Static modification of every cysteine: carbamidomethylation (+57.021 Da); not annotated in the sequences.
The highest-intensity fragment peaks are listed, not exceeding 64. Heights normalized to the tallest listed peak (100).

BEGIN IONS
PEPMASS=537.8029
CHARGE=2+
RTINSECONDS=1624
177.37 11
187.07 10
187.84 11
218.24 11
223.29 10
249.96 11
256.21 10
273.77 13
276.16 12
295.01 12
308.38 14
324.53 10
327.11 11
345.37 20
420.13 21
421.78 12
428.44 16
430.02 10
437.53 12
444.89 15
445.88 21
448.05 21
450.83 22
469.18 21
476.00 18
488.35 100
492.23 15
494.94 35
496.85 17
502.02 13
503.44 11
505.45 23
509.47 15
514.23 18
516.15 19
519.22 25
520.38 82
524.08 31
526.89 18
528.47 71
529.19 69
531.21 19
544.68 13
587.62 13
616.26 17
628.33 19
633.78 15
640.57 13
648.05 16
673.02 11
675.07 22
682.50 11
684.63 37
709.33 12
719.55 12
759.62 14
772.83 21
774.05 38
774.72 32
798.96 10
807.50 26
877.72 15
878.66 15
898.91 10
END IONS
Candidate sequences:
1) VPASSLLMTR	confident
PTMs: none
Molecular formula: C46H83N13O14S
Explained intensity: 23%
Bond coverage: 4 of 9
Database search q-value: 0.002
From protein: Alpha-1,3-galactosidase B (glaB, B2UNU8)
Location: 71-80
Organism: Akkermansia muciniphila
Order taken from the database: P2-A3, S4-L6, L7-M8, T9-R10
Assigned peaks:
- 276.16: y2
- 327.11: a4
- 488.35: y9²⁺
- 520.38: y4
- 528.47: precursor-H2O²⁺
- 807.50: y7

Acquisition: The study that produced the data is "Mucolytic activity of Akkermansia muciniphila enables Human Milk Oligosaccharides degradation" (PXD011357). Sample origin: Akkermansia muciniphila ATCC BAA-835. The study asks whether Akkermansia muciniphila can grow on human milk and degrade human milk oligosaccharides using its mucin-degrading enzymes. Label-free proteomics compared cells grown in basal medium with purified mucin (15 h) against cells grown with 10% human milk (48 h), with 4 biological replicates each and each gel lane cut into three slices. Experimental condition: strain: Muc T (ATCC BAA-835); material: cells; genotype: wild type; medium: basal medium with 0.5% purified mucin; time: 15 h. The digest was prepared with trypsin. Instrument: LTQ Orbitrap (fragmentation by CID). Fragment m/z values are accurate only to about 0.5.